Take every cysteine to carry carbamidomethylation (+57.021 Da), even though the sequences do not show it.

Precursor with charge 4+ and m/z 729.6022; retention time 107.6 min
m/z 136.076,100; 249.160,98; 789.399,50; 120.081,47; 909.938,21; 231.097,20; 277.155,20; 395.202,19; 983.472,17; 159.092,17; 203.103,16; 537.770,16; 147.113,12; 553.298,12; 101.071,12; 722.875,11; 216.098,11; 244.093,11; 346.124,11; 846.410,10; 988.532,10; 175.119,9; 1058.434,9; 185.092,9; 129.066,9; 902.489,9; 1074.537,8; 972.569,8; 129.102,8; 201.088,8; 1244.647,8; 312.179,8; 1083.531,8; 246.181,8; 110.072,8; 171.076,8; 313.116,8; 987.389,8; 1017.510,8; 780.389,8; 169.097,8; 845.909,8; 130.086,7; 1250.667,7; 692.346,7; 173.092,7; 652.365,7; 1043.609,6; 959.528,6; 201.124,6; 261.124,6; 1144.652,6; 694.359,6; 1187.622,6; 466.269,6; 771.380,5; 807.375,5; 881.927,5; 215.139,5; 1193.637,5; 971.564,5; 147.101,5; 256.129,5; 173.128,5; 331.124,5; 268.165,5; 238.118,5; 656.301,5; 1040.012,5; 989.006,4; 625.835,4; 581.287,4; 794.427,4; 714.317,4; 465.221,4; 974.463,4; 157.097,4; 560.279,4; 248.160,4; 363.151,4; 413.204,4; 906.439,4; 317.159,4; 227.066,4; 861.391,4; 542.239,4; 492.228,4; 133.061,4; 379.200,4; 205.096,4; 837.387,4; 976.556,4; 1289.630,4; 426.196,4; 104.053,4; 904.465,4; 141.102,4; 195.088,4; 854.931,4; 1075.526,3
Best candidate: YITEDQSLFGAMDGHGPHGHLVSGYVK, very high
PTMs: none | Formula: C130H191N35O40S | Calculated mass: 2914.3708 Da | Explained intensity: 59% | Bonds covered: 17 of 26 | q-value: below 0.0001 | Source protein: PPM-type phosphatase domain-containing protein (CHLRE_01g030200v5, A8HQG8) | Position in protein: 173-199 | Order not fixed by the main ion series: Y1-I2, T3-Q6, G10-A11, P17-H18, G19-L21, G24-Y25
Peak identities: 101.071 (Imm-Q); 104.053 (Imm-M); 110.072 (Imm-H); 120.081 (Imm-F); 129.066 (GA internal); 129.102 (y1-H2O); 130.086 (y1-NH3); 136.076 (Imm-Y); 147.113 (y1); 173.128 (SL-CO internal); 195.088 (GH internal); 201.124 (SL internal); 203.103 (TE-CO internal); 205.096 (FG internal); 215.139 (IT internal); 216.098 (QS internal); 231.097 (TE internal); 244.093 (DQ internal); 246.181 (y2); 249.160 (a2); 277.155 (b2); 313.116 (DQS-H2O internal); 331.124 (DQS internal); 346.124 (TED internal); 466.269 (y4); 553.298 (y5); 625.835 (y12 2+); 652.365 (y6); 694.359 (y13 2+); 722.875 (y14 2+); 771.380 (y15-H2O 2+); 780.389 (y15 2+); 845.909 (y16 2+); 846.410 (y16 2+ iso1); 909.938 (y18 2+); 959.528 (y9); 974.463 (y19-H2O 2+); 983.472 (y19 2+); 1040.012 (y20 2+); 1083.531 (y21 2+); 1193.637 (y11); 1250.667 (y12)

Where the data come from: Derived from Chlamydomonas reinhardtii. The study asks how different transition zone proteins control the protein composition of cilia in Chlamydomonas reinhardtii. Cilia were isolated from wild type and three transition zone mutants (tctn1, cep290, nphp4) and profiled by label-free proteomics. Experimental condition: strain: 21gr (CC-1690, mt+); genotype: wild type; material: cilia. Digestion: trypsin. Fragmentation by HCD; spectra measured on Q Exactive HF.